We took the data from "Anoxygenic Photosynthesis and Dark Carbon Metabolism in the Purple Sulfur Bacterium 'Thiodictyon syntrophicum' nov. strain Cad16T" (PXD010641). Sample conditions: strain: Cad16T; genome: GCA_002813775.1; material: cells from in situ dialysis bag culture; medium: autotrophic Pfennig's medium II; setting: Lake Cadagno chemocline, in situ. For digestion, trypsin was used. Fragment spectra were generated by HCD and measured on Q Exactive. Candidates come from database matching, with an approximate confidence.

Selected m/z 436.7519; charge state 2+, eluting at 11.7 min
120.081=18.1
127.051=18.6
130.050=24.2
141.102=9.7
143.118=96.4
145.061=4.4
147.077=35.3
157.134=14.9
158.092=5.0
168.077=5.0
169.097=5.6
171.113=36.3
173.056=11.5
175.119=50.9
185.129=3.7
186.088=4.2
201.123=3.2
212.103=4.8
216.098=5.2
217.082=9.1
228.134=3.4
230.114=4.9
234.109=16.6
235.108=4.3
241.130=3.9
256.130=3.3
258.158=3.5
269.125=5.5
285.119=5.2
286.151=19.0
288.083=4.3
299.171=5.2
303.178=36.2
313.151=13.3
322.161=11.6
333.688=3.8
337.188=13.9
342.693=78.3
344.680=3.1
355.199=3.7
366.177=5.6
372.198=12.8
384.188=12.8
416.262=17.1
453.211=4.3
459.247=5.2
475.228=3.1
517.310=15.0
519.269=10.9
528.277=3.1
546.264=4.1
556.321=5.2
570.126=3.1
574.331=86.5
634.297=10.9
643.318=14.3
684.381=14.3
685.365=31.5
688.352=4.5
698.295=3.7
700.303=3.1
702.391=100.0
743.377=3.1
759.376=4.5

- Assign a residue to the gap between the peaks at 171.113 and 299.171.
  The separation is 128.058, consistent with glutamine (Q) at residue mass 128.059.

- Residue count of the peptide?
  It contains 8 residues.

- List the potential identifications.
  AVQGTLQR
Match confidence: 99%

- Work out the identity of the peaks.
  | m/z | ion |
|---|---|
| 143.118 | a2 |
| 158.092 | y1-NH3 |
| 171.113 | b2 |
| 175.119 | y1 |
| 186.088 | int QG |
| 228.134 | int VQ |
| 286.151 | y2-NH3 |
| 299.171 | b3 |
| 303.178 | y2 |
| 342.693 | y6-H2O++ |
| 416.262 | y3 |
| 517.310 | y4 |
| 556.321 | y5-H2O |
| 574.331 | y5 |
| 684.381 | y6-H2O |
| 685.365 | y6-NH3 |
| 702.391 | y6 |

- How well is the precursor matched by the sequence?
  Using the theoretical m/z of 436.7511, one obtains an error of +1.9 ppm.